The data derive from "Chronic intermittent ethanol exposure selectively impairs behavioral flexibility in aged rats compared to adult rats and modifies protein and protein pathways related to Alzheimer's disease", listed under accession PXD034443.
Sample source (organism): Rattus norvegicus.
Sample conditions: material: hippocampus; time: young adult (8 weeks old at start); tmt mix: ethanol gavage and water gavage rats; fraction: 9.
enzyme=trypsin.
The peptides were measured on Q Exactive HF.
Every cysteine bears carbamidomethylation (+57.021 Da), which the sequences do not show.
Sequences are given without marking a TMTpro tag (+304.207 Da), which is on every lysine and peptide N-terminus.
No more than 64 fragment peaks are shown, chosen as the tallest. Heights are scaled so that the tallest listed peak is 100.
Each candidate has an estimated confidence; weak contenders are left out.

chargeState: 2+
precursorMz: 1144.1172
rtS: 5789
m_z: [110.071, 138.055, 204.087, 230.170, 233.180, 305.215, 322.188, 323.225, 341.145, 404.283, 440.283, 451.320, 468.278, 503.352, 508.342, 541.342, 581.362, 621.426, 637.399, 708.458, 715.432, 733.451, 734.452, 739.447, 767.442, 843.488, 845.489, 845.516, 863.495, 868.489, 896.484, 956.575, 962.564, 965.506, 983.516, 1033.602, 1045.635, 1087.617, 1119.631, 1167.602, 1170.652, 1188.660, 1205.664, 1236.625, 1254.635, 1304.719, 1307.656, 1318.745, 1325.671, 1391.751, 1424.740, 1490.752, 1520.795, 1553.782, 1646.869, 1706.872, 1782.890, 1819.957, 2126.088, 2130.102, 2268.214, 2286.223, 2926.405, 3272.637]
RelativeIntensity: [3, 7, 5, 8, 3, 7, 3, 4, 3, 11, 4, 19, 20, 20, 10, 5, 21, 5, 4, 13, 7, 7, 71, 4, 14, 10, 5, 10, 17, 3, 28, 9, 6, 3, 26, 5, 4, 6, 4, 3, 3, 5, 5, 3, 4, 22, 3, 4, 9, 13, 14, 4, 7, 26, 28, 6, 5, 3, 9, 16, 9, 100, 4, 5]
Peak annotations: 305.22 is cleaved tag, 440.28 is a1, 451.32 is y1, 468.28 is b1, 581.36 is b2, 637.40 is y2, 734.45 is y3, 739.45 is a3, 767.44 is b3, 845.49 is y4-18, 863.50 is y4, 868.49 is a4, 896.48 is b4, 962.56 is y5, 965.51 is b5-18, 983.52 is b5, 1033.60 is y6, 1167.60 is b7, 1236.63 is b8-18, 1254.64 is b8, 1304.72 is y9, 1307.66 is b9-18, 1325.67 is b9, 1391.75 is y10, 1424.74 is b10, 1520.80 is y11, 1553.78 is b11, 1706.87 is y12, 1819.96 is y13
Candidate peptides:
1. YLWESPSSAVEPWK [0.99]
Molecular formula: C96[13C]14H161N19[15N]4O29
Mass error: +0.7 ppm
Explained intensity: 51%
Precursor neutral mass: 2286.220 Da